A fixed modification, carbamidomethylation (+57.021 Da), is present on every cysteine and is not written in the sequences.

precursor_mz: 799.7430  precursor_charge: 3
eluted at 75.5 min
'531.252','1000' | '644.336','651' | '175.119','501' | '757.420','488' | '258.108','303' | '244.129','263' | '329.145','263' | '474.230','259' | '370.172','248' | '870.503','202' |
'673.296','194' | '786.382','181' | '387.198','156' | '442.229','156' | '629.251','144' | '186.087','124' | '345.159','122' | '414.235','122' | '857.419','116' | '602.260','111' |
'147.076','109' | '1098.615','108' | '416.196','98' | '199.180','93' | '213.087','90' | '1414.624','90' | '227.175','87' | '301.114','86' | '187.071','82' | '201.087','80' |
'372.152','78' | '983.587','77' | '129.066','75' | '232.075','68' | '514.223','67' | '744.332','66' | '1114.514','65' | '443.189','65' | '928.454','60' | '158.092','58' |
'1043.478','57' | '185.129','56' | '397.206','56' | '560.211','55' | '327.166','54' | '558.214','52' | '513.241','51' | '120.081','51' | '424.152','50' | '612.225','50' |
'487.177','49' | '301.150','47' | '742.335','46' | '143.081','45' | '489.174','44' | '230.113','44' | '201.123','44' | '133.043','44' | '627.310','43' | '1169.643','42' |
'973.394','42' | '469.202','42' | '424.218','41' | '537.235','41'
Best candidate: AGEAICAIAADANADLLILGSPDR, 99%
Formula: C101H169N29O36S | Calculated monoisotopic mass: 2396.2006 Da | Mass error: +2.7 ppm | Bonds covered: 21 of 23 | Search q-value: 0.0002 | Stretches of unproven order: A1-G2, P22-D23
Assigned peaks:
129.066 → b2
133.043 → imm. C(cam)
143.081 → int AA
158.092 → y1-NH3
175.119 → y1
185.129 → int AI
186.087 → int AN
187.071 → int GE
199.180 → int LL-CO
201.087 → int EA
213.087 → int PD
227.175 → int LL
230.113 → a3
232.075 → int CA
258.108 → b3
301.114 → int DAN
301.150 → a4
329.145 → b4
345.159 → int AIC
370.172 → y3-NH3
372.152 → int ADAN
387.198 → y3
414.235 → a5
416.196 → int AICA
424.218 → b5-H2O
442.229 → b5
474.230 → y4
513.241 → y5-H2O
514.223 → y5-NH3
531.252 → y5
602.260 → b6
627.310 → y6-NH3
644.336 → y6
673.296 → b7
757.420 → y7
786.382 → b8
857.419 → b9
870.503 → y8
928.454 → b10
983.587 → y9
1043.478 → b11
1098.615 → y10
1114.514 → b12
1169.643 → y11
1414.624 → b15

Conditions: The biological source of the sample is Synechococcus elongatus PCC 7942 = FACHB-805. Recorded for this sample: strain: PCC 7942; material: isolated thylakoid membranes; genotype: wild type; medium: BG11; treatment: growth light (40 µmol photons m-2 s-1); time: 14 days. Protease for the digest: trypsin. The mass spectrometer was Q Exactive.